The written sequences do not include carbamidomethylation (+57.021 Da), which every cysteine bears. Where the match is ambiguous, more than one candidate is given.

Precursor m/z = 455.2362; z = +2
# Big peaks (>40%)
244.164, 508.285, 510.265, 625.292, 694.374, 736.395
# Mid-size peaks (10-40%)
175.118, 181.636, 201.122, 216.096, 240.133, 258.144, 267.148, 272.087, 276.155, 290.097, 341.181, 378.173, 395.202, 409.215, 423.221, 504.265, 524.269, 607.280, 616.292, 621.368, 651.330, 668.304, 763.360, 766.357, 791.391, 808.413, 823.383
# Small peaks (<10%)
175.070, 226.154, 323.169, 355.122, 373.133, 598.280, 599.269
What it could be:
1) TNGLTFEK (0.99)
Modified residues: none | Elemental formula: C40H64N10O14 | Monoisotopic mass: 908.4603 Da | Mass error: -2.7 ppm | Residues the ladder does not order: G3-L4
Peak labels:
276.155  y2
423.221  y3
524.269  y4
694.374  y6
808.413  y7
216.096  b2
763.360  b7
258.144  y2-H2O
791.391  y7-NH3

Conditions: The sample under study is from Saccharomyces cerevisiae. Sample conditions: strain: BY4741; material: isolated vacuoles; genotype: vps35 deletion; time: stationary phase. Digestion protease: trypsin. Spectra from Orbitrap Eclipse, fragmentation method HCD.